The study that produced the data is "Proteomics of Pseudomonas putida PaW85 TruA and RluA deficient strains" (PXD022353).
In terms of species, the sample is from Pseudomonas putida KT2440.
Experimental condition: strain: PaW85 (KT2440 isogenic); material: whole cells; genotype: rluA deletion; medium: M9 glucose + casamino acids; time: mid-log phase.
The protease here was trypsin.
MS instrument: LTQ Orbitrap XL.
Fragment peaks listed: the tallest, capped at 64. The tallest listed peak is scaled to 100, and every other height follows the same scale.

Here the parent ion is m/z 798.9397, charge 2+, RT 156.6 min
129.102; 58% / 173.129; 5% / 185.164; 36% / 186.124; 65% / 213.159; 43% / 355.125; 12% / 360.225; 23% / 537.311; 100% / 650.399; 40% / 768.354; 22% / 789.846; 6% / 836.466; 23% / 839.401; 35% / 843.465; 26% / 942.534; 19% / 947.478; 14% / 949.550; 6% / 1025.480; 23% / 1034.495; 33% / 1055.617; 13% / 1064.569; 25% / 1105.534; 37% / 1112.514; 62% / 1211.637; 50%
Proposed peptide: SLGKFDLADIPPAPR
Confidence in the match: 0.90
Calculated mass: 1595.8671 Da
Error: -1.4 ppm
Bond coverage: 6 of 14
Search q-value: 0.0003
Protein's organism: Pseudomonas putida
Fragment ions: 173.129 a2, 537.311 y5, 650.399 y6, 836.466 y8, 947.478 b9, 949.550 y9, 1064.569 y10, 1211.637 y11